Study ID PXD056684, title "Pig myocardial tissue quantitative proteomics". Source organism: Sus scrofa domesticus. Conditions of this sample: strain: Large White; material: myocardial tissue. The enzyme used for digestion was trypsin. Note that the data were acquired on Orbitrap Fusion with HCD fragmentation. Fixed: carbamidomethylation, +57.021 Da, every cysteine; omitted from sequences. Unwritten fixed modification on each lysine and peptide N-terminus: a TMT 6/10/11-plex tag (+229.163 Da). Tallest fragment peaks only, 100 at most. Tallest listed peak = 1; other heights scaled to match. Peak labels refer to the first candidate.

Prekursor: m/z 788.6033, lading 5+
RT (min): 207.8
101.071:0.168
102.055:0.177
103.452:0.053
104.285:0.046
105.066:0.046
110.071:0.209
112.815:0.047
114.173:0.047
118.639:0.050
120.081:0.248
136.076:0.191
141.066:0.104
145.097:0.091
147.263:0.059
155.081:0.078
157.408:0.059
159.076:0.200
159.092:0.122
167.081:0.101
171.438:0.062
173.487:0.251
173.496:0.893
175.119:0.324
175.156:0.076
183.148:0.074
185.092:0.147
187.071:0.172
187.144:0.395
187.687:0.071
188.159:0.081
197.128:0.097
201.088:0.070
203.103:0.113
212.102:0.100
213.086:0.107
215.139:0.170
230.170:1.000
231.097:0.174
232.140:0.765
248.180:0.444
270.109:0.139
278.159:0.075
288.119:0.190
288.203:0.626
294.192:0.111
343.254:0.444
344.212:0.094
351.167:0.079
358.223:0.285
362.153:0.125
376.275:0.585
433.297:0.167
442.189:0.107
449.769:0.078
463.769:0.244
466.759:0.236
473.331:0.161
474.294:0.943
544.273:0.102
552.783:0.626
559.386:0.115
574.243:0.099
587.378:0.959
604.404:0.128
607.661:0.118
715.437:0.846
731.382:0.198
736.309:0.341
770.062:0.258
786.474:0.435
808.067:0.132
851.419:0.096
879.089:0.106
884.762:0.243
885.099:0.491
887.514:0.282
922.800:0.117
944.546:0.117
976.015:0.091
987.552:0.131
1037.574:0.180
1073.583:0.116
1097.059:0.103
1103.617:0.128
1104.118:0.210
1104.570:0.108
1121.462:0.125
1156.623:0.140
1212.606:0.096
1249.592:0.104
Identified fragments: 101.071: imm Q | 102.055: imm E | 175.119: y1+ | 230.170: tag ion | 232.140: y2+ | 270.109: int TGE-H2O | 288.119: int TGE | 343.254: b1+ | 466.759: y6++ | 474.294: b2+ | 544.273: y8-NH3++ | 552.783: y8++ | 559.386: a3+ | 587.378: b3+ | 607.661: y12+++ | 715.437: b4+ | 731.382: y15+++ | 786.474: b5+ | 808.067: y17+++ | 884.762: y19+++ | 885.099: y19+++ isotope | 887.514: b6+ | 944.546: b7+ | 1073.583: b8+ | 1156.623: b9-H2O+
Hits:
  IMLQATGETITEDDIEELMKDGDKNNDGR | near certain, 99%
PTMs: only the fixed ones
Chemical formula: C156[13C]12H279N40[15N]3O60S2
Calculated mass: 3937.9857 Da
Precursor mass error: -1.4 ppm
Cleavages seen: 16 of 28
Protein match: Troponin C, slow skeletal and cardiac muscles (TNNC1, P63317)
Order not fixed by the main ion series: T9-I10, T11-E12, I15-E17, L18-D21, G22-D23, K24-D27